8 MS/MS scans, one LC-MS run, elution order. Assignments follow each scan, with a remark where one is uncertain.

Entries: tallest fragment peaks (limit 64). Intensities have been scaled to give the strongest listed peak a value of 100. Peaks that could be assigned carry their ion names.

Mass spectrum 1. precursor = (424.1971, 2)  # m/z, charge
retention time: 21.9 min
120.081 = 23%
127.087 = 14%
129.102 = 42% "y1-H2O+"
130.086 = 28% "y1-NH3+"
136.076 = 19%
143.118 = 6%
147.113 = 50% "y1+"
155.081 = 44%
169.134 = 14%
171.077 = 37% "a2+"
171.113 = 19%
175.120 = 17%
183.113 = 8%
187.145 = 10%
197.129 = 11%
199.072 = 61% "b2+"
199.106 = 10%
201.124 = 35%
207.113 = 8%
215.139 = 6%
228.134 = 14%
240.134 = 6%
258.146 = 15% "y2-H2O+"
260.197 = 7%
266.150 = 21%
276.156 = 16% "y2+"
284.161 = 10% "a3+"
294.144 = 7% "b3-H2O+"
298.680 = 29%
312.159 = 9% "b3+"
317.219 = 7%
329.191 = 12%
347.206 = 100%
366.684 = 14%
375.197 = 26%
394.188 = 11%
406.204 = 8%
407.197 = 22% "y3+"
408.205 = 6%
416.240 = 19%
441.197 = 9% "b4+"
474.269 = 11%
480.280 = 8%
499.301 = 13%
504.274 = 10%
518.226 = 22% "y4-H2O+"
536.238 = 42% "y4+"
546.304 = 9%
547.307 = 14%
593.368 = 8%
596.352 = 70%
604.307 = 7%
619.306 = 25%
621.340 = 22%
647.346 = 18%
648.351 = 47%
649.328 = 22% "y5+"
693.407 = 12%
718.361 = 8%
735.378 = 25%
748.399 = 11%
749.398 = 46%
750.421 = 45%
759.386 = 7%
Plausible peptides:
1) (+26.02)-DGLEMEK [80%]
2) anything else [20%]

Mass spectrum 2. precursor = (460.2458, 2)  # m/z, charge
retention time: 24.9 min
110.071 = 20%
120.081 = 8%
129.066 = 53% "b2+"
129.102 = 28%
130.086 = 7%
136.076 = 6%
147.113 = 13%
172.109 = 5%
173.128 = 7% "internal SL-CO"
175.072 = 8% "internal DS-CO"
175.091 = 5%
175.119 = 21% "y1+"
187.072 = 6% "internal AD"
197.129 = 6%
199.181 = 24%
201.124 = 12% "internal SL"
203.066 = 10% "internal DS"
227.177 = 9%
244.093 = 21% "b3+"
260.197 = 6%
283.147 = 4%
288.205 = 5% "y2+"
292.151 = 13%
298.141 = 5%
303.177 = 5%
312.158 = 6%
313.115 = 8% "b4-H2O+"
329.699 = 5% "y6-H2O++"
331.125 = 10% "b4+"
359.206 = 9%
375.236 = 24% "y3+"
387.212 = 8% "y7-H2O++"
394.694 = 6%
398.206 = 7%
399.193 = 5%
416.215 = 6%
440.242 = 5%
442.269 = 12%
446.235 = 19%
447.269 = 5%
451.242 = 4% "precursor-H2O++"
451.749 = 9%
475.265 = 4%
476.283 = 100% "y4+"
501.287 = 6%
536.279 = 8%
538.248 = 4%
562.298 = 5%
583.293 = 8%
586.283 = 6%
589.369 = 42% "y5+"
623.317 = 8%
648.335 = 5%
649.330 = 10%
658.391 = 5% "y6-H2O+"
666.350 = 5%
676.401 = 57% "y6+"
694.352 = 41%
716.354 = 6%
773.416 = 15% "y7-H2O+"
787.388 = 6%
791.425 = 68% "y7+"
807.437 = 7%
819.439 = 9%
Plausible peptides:
1) GADSLTSLR [99%]
PTMs: none; Specificity: one end was not made by the enzyme

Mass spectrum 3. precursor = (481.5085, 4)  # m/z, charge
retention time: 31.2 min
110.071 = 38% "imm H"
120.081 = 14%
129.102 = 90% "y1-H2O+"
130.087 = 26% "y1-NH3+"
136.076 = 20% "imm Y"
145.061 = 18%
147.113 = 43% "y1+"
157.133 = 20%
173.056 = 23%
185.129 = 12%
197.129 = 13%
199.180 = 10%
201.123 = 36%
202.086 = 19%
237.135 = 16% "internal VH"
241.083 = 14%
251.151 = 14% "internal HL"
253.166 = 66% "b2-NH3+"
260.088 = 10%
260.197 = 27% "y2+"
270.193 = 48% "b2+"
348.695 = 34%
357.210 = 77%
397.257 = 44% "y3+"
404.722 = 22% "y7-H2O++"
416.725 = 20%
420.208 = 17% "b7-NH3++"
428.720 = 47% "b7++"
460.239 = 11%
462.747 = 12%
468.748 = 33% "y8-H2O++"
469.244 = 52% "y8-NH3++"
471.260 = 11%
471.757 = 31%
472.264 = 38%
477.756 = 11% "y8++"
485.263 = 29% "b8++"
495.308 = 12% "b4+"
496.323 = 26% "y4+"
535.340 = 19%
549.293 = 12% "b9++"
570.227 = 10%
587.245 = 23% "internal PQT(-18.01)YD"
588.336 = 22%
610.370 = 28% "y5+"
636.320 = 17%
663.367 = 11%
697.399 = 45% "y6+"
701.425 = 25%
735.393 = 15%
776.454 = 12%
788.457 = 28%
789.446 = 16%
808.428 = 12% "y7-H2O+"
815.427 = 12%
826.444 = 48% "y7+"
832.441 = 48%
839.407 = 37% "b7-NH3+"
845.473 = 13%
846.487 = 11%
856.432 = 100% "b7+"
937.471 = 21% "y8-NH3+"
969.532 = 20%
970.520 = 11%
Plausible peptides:
1) LRPQT(-18.01)YDLQESNVHLK [60%]
2) LRPQTYD(-18.01)LQESNVHLK [30%]
Source protein: Septin-8 (Septin8, Q8CHH9)

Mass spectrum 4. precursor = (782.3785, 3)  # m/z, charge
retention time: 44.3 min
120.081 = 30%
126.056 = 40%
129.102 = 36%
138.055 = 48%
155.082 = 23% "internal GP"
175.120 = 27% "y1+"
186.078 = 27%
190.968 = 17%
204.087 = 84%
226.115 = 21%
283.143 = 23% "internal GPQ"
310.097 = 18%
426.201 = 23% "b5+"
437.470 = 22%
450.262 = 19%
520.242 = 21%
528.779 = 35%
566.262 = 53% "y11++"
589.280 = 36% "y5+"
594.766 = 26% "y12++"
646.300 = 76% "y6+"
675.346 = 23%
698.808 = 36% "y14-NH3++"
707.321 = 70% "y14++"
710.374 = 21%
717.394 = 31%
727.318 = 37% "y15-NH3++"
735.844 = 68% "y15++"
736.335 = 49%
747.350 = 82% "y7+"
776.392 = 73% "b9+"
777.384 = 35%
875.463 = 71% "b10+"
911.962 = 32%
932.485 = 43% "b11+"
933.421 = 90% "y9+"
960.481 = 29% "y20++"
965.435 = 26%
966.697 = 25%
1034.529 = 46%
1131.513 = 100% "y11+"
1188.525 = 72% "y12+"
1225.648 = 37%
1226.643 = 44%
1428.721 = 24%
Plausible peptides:
1) TGPP(+15.99)GPPGVVGPQGPTGETGPMGER [35%]
2) anything else [65%]

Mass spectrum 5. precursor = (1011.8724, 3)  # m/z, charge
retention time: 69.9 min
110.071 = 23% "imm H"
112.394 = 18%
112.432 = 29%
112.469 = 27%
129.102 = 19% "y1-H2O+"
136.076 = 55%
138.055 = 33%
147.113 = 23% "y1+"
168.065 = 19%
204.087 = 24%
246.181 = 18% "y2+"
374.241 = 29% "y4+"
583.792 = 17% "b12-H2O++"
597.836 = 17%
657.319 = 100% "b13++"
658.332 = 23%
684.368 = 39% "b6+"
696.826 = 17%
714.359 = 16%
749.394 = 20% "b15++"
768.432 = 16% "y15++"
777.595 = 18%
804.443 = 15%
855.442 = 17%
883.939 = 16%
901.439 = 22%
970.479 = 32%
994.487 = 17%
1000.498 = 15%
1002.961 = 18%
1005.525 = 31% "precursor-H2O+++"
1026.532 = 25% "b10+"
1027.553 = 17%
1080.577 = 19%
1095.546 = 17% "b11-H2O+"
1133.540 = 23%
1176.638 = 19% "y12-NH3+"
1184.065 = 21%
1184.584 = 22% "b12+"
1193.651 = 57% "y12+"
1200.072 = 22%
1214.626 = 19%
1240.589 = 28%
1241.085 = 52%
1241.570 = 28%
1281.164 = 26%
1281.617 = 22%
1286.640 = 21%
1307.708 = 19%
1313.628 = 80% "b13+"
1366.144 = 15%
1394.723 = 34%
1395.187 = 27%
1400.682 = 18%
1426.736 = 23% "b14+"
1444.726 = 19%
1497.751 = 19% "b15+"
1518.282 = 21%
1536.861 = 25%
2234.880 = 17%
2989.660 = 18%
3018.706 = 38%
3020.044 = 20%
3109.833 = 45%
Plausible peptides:
1) RLEVADGGLDSAELATQLGVEHQAVVGAVK via the M+1 peak [70%]
2) RLEVADGGLDSAELATQ(+0.98)LGVEHQAVVGAVK [15%]
3) anything else [15%]

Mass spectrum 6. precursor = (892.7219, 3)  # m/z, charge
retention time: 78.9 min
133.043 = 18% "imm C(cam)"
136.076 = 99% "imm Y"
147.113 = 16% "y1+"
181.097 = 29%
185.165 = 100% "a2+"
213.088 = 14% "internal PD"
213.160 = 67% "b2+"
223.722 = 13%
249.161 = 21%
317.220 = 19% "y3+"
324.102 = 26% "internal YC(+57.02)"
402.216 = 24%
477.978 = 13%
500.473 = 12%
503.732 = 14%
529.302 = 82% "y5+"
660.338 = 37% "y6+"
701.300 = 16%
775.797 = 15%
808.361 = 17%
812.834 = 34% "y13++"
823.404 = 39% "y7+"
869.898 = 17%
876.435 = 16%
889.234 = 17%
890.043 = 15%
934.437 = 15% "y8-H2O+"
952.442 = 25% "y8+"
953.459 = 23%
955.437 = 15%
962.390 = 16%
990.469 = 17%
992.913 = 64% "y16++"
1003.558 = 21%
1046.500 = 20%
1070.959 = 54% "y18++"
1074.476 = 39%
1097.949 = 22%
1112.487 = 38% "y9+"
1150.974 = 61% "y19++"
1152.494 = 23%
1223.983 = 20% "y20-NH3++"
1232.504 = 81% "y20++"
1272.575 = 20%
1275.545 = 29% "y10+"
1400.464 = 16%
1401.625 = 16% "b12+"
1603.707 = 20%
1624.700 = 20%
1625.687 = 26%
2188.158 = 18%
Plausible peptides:
1) VLYC(+57.02)GVC(+57.02)SLPTEYC(+57.02)EYMPDVAK + a sodium ion in place of a proton (+21.982 Da) (site open) [90%]
Source protein: Density-regulated protein (Denr, Q9CQJ6)

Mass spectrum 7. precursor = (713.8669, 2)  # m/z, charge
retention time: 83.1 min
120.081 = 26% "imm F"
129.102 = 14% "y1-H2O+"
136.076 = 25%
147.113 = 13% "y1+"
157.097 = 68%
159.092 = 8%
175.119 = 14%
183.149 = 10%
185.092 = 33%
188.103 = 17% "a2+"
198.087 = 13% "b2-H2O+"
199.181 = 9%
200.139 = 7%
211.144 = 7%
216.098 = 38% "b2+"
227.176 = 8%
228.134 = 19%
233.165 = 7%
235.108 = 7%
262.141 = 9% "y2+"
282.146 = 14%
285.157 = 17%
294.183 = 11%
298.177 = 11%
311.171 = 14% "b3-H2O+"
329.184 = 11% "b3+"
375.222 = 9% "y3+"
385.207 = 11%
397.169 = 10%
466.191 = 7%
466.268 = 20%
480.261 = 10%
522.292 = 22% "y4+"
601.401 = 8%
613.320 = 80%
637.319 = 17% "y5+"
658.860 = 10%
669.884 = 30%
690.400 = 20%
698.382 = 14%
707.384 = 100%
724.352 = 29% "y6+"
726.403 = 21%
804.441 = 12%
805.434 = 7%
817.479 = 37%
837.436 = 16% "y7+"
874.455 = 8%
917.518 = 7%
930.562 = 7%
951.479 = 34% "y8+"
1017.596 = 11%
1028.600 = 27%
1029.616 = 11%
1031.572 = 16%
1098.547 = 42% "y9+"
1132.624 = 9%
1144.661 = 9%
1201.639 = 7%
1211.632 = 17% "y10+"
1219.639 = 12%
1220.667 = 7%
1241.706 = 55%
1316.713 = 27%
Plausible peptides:
1) NTLFNLSN(+0.98)FLDK [99%]
PTMs: deamidation on N8

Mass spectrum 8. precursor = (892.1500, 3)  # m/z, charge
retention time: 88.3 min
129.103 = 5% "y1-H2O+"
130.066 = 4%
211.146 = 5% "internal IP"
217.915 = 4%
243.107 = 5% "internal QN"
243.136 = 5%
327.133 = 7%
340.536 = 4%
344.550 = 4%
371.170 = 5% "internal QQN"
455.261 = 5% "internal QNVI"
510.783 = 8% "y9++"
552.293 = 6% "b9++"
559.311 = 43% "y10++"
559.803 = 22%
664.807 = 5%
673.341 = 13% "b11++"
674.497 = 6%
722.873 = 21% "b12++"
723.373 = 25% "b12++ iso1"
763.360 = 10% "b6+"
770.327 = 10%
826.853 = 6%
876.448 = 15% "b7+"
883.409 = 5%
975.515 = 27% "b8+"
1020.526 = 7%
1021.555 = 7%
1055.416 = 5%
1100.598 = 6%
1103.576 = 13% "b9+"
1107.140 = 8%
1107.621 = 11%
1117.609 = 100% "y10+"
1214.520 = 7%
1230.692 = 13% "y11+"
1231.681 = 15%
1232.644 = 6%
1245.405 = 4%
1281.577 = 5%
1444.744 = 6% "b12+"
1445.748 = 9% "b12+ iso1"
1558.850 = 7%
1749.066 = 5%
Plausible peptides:
1) KDQVEYLVQQNVIPPFCNLLSVK [90%]
PTMs: none; Source protein: Importin subunit alpha-4 (Kpna3, O35344)

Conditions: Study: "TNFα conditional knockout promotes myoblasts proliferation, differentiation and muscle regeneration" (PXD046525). The specimen is from Mus musculus. Sample details: material: primary myoblasts; genotype: floxed control (Tnf flox); time: 2 days differentiation; extract: nuclear protein fraction. Cleavage enzyme: trypsin. Which instrument and fragmentation? Orbitrap Exploris 480 and HCD.